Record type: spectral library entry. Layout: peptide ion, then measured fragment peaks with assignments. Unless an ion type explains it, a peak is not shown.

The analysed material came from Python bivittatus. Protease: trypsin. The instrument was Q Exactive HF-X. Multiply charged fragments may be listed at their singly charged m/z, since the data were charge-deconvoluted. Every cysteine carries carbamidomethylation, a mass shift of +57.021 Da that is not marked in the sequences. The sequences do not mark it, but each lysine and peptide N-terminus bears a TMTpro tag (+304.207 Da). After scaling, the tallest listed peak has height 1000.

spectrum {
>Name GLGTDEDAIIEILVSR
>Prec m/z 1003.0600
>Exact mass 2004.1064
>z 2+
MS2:
(175.12,430) <y1>
(245.12,65) <y2-NH3>
(262.15,140) <y2>
(305.21,401) <whole tag>
(361.22,70) <y3>
(362.24,296) <b1>
(474.30,115) <y4>
(475.32,252) <b2>
(532.34,104) <b3>
(587.39,277) <y5>
(633.39,76) <b4>
(716.43,76) <y6>
(748.42,123) <b5>
(829.52,113) <y7>
(992.49,298) <b7>
(1013.64,1000) <y9>
(1063.52,259) <b8>
(1176.61,477) <b9>
(1257.70,698) <y11>
(1289.69,174) <b10>
(1644.89,108) <b13>
}
Estimated probability: 0.99

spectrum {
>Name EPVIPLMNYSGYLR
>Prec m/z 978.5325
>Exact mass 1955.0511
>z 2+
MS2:
(136.08,44) <immonium Y>
(158.09,27) <y1-NH3>
(175.12,141) <y1>
(288.20,20) <y2>
(305.21,138) <whole tag>
(310.21,36) <internal PVI>
(406.26,240) <a1>
(433.25,21) <y3-H2O>
(434.26,1000) <b1>
(456.23,38) <internal PLMN>
(508.29,29) <y4>
(531.31,45) <b2>
(595.32,35) <y5>
(602.38,91) <a3>
(619.29,23) <internal PLMNY>
(630.38,321) <b3>
(715.47,67) <a4>
(743.46,328) <b4>
(758.38,38) <y6>
(855.40,30) <y7-NH3>
(872.43,22) <y7>
(873.43,25) <y7 M+1>
(953.60,32) <b6>
(1003.46,46) <y8>
(1084.64,22) <b7>
(1116.55,23) <y9>
(1196.58,70) <y10-NH3>
(1213.60,825) <y10>
(1326.69,168) <y11>
(1425.76,39) <y12>
(1505.79,62) <b11>
}
Estimated probability: 0.99

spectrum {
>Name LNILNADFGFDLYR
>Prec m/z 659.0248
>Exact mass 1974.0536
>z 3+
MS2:
(120.08,287) <immonium F>
(136.08,72) <immonium Y>
(158.09,59) <y1-NH3>
(175.12,153) <y1>
(186.09,108) <internal NA>
(228.13,94) <internal NI>
(301.11,43) <internal NAD>
(305.21,79) <whole tag>
(320.12,86) <internal DFG>
(338.18,45) <y2>
(418.30,126) <b1>
(451.27,272) <y3>
(532.34,969) <b2>
(617.43,160) <a3>
(645.42,1000) <b3>
(713.36,58) <y5>
(758.51,218) <b4>
(770.38,474) <y6>
(917.45,188) <y7>
(1032.48,277) <y8>
(1103.51,170) <y9>
(1200.54,42) <y10-NH3>
(1217.56,224) <y10>
}
Estimated probability: 0.99

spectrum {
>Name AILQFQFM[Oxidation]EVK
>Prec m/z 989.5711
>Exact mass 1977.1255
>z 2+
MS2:
(120.08,90) <immonium F>
(305.21,442) <whole tag>
(348.26,93) <a1>
(376.25,465) <b1>
(451.32,1000) <y1>
(461.34,79) <a2>
(489.34,433) <b2>
(602.42,294) <b3>
(679.43,132) <y3>
(730.48,333) <b4>
(762.47,138) <y4-CH4SO>
(877.55,90) <b5>
(878.55,100) <b5 M+1>
(909.53,71) <y5-CH4SO>
(910.54,82) <y5-CH4SO M+1>
(973.53,75) <y5>
(1005.60,283) <b6>
(1037.59,72) <y6-CH4SO>
(1101.59,85) <y6>
(1124.68,98) <a7>
(1152.67,112) <b7>
(1184.66,136) <y7-CH4SO>
(1248.65,82) <y7>
(1312.72,74) <y8-CH4SO>
(1364.75,82) <b9-CH4SO>
}
Estimated probability: 0.99